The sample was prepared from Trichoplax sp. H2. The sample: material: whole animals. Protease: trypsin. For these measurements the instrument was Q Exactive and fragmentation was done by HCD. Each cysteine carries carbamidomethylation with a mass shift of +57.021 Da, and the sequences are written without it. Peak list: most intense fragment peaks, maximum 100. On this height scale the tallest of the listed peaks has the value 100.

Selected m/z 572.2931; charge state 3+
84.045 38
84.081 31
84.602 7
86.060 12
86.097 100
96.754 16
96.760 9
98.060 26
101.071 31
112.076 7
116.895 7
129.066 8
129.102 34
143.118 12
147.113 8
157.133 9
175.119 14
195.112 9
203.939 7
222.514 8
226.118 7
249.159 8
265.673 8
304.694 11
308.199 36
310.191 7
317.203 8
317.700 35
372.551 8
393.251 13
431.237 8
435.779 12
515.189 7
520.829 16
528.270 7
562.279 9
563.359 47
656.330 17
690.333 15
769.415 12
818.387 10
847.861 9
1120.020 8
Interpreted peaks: 84.045 = immonium E-18, 86.097 = immonium L/I, 101.071 = immonium Q, 175.119 = y1, 431.237 = y3, 528.270 = b4, 562.279 = y4, 656.330 = b5, 690.333 = y5, 769.415 = b6, 818.387 = y6
Shortlist:
  LREEQLQQQMQQR (confident, 99%)
Calculated monoisotopic mass: 1713.8581 Da
Matched intensity: 37%
Bonds covered: 8 of 12
Observed mass: 1713.857 Da
Residues whose order the peaks leave open: L1-E4